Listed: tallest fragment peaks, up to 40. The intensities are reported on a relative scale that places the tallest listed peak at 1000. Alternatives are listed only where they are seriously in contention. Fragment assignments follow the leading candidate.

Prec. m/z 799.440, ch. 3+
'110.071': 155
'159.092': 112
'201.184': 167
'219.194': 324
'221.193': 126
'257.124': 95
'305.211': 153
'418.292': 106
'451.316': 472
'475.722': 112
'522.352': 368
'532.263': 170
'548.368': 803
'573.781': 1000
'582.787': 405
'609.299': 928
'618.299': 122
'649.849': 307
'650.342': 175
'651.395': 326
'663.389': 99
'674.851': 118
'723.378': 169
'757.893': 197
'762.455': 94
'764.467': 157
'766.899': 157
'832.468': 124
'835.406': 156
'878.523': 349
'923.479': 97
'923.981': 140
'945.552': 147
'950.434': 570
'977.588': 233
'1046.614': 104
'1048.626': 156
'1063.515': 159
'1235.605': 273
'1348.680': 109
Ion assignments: tag ion (305.211), y1 (451.316), y2 (522.352), y3 (651.395), b6 (835.406), y5 (878.523), b7 (950.434), y6 (977.588), y7 (1048.626), b8 (1063.515), b10 (1235.605), b11 (1348.680)
Candidate sequences:
1. (itraq8)-ADADSADLTALAVNLQ(deam)AK(itraq8) (confidence 0.99)
Mods: an iTRAQ 8-plex tag on the N-terminus, deamidation on Q16 and an iTRAQ 8-plex tag on K18
Monoisotopic mass: 2395.3056 Da
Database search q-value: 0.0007

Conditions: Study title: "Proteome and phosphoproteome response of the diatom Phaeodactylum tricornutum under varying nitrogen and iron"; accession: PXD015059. The sample was taken from Phaeodactylum tricornutum. Experimental condition: material: cells. Digested with trypsin. Spectra from LTQ Orbitrap Velos.